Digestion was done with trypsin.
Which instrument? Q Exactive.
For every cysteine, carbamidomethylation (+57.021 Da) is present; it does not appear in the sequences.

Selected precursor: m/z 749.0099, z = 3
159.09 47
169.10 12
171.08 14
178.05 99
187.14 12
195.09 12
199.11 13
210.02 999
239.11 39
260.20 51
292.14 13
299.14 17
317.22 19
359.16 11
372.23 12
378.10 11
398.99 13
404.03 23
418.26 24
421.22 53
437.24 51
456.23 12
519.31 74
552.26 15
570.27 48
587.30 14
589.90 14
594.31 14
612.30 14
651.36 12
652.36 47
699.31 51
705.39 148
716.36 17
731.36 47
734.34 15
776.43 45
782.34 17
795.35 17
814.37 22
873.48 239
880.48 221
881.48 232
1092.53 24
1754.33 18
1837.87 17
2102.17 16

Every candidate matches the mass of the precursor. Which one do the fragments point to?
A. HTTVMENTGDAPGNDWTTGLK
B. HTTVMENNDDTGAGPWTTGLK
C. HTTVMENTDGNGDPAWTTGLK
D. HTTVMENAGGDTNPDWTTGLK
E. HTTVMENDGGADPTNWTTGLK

(C)
Counting the matched b and y ions gives 8 for A, 8 for B, 11 for C, 8 for D and 8 for E.

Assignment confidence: confident
Peak labels: 260.20 y2 +LK, 317.22 y3 +G, 418.26 y4 +T, 519.31 y5 +T, 705.39 y6 +W, 776.43 y7 +A, 873.48 y8 +P, 437.24 y8++, 239.11 b2 +HT, 570.27 b5 +TVM, 699.31 b6 +E, 421.22 b4-H2O, 552.26 b5-H2O, 795.35 b7-H2O, 159.09 immonium W